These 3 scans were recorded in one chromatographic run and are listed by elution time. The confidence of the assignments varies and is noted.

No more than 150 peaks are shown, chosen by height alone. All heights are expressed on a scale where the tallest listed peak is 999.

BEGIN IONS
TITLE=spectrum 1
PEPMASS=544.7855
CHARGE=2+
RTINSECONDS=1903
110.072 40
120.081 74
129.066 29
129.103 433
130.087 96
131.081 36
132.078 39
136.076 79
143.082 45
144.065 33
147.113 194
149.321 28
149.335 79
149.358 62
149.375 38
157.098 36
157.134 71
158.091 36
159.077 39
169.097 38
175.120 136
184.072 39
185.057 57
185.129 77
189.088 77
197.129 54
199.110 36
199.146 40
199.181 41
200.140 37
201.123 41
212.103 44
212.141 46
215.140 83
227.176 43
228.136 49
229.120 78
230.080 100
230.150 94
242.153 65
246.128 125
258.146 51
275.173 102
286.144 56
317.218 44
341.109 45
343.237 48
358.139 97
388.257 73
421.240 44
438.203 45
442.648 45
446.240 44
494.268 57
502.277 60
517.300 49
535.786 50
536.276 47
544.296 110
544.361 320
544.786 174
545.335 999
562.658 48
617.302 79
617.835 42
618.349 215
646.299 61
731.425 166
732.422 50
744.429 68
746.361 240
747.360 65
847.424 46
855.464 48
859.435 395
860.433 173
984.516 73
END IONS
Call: no reliable match

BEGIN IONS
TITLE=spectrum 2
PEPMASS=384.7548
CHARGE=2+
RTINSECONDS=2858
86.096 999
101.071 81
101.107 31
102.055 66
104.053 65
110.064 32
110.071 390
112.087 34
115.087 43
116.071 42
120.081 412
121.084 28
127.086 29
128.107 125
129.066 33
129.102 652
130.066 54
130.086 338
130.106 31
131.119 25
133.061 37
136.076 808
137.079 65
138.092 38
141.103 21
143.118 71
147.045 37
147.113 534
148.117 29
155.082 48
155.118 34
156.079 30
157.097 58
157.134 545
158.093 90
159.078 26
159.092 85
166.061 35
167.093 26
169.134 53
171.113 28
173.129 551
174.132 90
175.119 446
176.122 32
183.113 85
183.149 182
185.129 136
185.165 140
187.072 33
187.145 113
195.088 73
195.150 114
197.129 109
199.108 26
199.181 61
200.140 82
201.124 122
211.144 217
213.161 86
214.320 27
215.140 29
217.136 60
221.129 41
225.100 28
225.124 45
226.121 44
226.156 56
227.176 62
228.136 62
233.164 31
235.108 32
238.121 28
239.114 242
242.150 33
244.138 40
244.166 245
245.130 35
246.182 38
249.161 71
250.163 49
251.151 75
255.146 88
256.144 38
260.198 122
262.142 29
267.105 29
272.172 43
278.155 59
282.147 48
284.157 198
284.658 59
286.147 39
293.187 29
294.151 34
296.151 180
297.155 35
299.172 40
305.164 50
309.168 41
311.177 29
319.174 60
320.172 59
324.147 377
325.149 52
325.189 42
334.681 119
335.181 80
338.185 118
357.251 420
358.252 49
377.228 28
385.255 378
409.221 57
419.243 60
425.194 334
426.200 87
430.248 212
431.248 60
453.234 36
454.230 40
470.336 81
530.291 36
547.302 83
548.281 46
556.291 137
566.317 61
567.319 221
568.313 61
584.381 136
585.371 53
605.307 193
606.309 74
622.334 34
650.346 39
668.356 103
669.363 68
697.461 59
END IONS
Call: ALNLPIK
Probability: 90%
Close rivals: none
Elemental formula: C36H65N9O9 | Residues the ladder does not order: none
Annotated peaks: 86.10: Imm-L/I; 101.11: Imm-K; 129.10: y1-H2O+; 130.09: y1-NH3+; 130.11: y1-H2O+ isotope; 147.11: y1+; 148.12: y1+ isotope; 157.13: a2+; 185.13: b2+; 260.20: y2+; 282.15: b3-NH3+; 299.17: b3+; 325.19: internal-NLP; 357.25: y3+; 358.25: y3+ isotope; 470.34: y4+; 584.38: y5+; 697.46: y6+

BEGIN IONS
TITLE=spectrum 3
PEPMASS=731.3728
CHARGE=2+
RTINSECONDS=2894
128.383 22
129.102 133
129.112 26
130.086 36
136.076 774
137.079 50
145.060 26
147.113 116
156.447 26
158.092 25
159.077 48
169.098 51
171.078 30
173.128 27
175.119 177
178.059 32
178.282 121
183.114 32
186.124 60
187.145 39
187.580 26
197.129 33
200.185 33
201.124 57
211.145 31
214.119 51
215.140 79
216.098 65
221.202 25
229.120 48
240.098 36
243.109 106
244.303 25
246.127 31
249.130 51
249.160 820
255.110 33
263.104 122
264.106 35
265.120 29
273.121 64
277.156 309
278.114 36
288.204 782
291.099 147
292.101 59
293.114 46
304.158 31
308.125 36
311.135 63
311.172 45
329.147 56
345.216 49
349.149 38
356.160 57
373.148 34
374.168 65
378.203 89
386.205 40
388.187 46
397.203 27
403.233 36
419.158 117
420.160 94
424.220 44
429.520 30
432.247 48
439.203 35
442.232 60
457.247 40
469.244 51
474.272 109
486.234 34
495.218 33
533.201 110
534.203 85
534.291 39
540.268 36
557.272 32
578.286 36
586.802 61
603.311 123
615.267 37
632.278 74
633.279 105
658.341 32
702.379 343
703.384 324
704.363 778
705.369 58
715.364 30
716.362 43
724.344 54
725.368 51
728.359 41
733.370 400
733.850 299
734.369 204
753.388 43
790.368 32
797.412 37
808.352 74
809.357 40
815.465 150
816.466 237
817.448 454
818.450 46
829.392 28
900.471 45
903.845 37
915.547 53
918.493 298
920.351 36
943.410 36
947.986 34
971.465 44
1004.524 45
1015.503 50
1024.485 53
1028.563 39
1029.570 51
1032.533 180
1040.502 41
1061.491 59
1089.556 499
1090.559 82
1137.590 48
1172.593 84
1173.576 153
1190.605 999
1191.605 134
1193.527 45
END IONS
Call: unassigned

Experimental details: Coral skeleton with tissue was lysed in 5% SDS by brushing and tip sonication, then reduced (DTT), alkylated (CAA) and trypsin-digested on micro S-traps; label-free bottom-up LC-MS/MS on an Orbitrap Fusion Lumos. The sample: organism: Diploria labyrinthiformis; material: coral nubbin (tissue with skeleton). Digested with trypsin. The peptides were measured on Orbitrap Fusion Lumos.